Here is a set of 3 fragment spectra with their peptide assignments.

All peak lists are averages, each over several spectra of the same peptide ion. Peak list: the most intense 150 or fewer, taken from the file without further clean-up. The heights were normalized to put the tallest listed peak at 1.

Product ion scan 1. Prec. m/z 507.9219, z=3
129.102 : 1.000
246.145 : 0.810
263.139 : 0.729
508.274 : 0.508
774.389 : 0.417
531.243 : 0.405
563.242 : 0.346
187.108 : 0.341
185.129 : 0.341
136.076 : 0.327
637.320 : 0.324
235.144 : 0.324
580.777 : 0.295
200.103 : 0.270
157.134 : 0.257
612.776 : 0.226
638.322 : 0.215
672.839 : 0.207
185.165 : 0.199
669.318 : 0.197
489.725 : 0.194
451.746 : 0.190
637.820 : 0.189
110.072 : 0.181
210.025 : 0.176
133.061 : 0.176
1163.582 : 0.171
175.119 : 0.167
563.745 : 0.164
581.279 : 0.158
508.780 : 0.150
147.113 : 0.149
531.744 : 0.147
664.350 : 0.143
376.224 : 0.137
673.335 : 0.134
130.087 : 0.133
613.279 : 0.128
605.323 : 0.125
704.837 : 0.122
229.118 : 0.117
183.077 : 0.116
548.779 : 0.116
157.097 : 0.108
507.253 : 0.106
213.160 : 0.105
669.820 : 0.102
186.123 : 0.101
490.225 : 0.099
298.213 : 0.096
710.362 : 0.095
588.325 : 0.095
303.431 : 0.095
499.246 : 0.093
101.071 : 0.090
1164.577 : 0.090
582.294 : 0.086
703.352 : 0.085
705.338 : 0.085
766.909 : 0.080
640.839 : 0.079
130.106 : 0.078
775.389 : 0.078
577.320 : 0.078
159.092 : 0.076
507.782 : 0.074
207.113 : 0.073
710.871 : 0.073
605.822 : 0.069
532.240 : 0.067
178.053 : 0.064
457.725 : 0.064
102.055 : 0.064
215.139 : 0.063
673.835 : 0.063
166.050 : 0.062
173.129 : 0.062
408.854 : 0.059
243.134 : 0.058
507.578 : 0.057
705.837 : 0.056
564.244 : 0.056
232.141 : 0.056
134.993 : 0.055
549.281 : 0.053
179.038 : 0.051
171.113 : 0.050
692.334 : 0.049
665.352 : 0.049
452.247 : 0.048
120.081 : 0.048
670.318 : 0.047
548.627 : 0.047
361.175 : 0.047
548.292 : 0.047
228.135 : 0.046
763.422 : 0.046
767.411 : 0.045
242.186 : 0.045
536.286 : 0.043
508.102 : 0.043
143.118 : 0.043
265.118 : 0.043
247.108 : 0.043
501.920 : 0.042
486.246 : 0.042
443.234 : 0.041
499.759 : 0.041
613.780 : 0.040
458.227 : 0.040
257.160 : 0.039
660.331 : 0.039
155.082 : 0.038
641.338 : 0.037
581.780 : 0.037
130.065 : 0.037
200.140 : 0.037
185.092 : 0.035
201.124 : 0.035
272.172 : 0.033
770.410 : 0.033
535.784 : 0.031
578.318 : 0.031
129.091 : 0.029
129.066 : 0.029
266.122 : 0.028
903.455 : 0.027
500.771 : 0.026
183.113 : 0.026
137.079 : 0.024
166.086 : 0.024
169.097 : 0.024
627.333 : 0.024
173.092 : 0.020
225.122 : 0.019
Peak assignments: y_1 (175.119), y_6^2 (361.175), y_9^2 (489.725), y_10^2 (563.242), y_11^2 (612.776), y_11^3 (408.854), y_12^2 (669.318), y_13^2 (704.837), b_2 (185.129), b_3 (298.213), y_9-CH4SO^2 (457.725), y_10-CH4SO^2 (531.243), y_11-CH4SO^2 (580.777), y_12-CH4SO^2 (637.320), y_13-CH4SO^2 (672.839), a_2 (157.134), parent-H2O^3 (501.920), imm(E) (102.055), y_9-CH4SO^2 13C (458.227), y_9^2 13C (490.225), y_10-CH4SO^2 13C (531.744), y_10-CH4SO^2 13C2 (532.240), y_10^2 13C (563.745), y_10^2 13C2 (564.244), y_11-CH4SO^2 13C (581.279), y_11-CH4SO^2 13C2 (581.780), y_11^2 13C (613.279), y_11^2 13C2 (613.780), y_12-CH4SO^2 13C (637.820), y_12-CH4SO^2 13C2 (638.322), y_12^2 13C (669.820), y_12^2 13C2 (670.318), y_13-CH4SO^2 13C (673.335), y_13-CH4SO^2 13C2 (673.835), y_13^2 13C (705.338), y_13^2 13C2 (705.837)
Rank 1: LALVM[Oxidation]GAEGEGM[Oxidation]RR 0.99

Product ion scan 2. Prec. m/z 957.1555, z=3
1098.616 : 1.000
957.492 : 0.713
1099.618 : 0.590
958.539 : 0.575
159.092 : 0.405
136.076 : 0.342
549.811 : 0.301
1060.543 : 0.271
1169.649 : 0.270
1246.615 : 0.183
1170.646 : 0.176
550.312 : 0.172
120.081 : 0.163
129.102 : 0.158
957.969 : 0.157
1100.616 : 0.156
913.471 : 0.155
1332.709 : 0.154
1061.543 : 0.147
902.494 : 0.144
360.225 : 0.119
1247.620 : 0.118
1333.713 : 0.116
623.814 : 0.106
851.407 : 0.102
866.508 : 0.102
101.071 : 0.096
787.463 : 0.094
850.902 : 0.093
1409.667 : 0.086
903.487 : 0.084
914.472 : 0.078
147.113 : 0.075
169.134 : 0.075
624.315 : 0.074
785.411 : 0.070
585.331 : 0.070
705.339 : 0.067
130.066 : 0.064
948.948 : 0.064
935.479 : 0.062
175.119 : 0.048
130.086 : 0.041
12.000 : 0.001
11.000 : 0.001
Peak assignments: y_1 (147.113), y_3 (360.225), y_7 (787.463), y_8 (902.494), y_10 (1098.616), y_10^2 (549.811), y_11 (1169.649), y_11^2 (585.331), y_12 (1332.709), b_7 (785.411), b_8 (913.471), b_9 (1060.543), b_10 (1246.615), b_10^2 (623.814), b_11 (1409.667), b_11^2 (705.339), b_13^2 (850.902), y_1-H2O (129.102), y_1-NH3 (130.086), imm(Q) (101.071), imm(F) (120.081), imm(Y) (136.076), imm(W) (159.092), y_10^2 13C (550.312), b_10^2 13C (624.315), b_13^2 13C (851.407), y_8 13C (903.487), b_8 13C (914.472), b_9 13C (1061.543), y_10 13C (1099.618), y_10 13C2 (1100.616), y_11 13C (1170.646), b_10 13C (1247.620), y_12 13C (1333.713)
Rank 1: KTVQNDVQFWYQYAPVDNSLINVK 0.99

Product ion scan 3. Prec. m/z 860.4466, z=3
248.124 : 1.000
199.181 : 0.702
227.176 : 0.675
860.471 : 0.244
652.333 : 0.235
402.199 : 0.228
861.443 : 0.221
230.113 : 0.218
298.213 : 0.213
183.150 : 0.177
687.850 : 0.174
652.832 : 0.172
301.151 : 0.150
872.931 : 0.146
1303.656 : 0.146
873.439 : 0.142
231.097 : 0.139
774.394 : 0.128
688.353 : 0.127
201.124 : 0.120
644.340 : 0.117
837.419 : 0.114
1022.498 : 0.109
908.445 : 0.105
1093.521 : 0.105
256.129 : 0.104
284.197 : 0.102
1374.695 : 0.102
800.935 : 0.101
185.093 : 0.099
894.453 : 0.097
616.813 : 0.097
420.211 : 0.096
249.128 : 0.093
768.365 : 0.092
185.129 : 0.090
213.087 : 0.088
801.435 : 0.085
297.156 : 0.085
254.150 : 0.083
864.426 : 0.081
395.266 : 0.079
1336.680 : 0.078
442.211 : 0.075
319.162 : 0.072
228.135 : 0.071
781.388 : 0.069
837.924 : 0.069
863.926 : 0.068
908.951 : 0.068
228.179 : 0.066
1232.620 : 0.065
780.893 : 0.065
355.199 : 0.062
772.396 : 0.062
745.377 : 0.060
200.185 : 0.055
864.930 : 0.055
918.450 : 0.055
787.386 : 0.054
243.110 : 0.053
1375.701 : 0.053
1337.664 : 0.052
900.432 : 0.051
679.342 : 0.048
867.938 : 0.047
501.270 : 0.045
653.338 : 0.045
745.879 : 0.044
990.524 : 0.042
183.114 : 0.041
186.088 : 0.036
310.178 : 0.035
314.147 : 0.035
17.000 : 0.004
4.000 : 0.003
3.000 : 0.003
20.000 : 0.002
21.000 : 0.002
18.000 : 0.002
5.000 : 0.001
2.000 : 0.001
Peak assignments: y_2 (248.124), y_3 (319.162), y_4 (420.211), b_2 (227.176), b_3 (298.213), b_4 (395.266), y_2-H2O (230.113), y_2-NH3 (231.097), y_3-H2O (301.151), y_4-H2O (402.199), y_5-H2O (501.270), y_8-H2O (774.394), a_2 (199.181), int VT-H2O (183.114), int IA (185.129), int VT (201.124), int PAQ (297.156), a_2 13C (200.185), b_2 13C (228.179), y_2 13C (249.128)
Rank 1: LIAPLPAQHQAFN[Deamidated]QAWTTAVTATQ 0.90

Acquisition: Material from Escherichia coli was analysed. Fragmentation used: HCD.